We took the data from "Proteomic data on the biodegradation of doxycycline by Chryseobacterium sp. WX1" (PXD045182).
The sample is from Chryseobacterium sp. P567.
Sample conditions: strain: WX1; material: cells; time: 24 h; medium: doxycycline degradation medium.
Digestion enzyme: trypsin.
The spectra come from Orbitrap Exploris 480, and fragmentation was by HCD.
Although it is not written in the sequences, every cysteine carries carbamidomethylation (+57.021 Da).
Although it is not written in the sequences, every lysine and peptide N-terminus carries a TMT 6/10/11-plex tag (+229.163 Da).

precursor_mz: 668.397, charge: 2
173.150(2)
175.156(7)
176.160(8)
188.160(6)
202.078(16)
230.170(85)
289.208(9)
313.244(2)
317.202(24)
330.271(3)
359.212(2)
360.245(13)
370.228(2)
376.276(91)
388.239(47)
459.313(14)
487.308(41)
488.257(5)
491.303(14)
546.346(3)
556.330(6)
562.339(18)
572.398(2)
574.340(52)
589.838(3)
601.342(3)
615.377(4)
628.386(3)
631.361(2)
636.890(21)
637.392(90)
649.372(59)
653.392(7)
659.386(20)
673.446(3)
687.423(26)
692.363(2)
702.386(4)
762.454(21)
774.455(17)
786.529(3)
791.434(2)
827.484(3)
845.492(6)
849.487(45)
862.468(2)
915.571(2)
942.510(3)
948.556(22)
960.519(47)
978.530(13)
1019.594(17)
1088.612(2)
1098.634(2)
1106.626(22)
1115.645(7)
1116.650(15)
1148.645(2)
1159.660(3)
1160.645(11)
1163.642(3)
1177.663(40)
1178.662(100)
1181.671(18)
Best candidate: SAVSISADK
Confidence: 0.99
Cleavages seen: 8 of 8
Measured neutral mass: 1334.779 Da
Residues the ladder does not order: none
Fragment annotation:
y1+	376.28
whole tag	230.17
y4+	649.37
b4+	574.34
b2+	388.24
b8+	960.52
y6+	849.49
b3+	487.31
b5+	687.42
b1+	317.20
y7+	948.56
y5+	762.45
precursor-H2O++	659.39
y3+	562.34
y8+	1019.59
b6+	774.46
y2+	491.30
a3+	459.31
a2+	360.25
a1+	289.21
b4-H2O+	556.33
b7+	845.49
a4+	546.35
b7-H2O+	827.48
b8-H2O+	942.51
b2-H2O+	370.23
y4-H2O+	631.36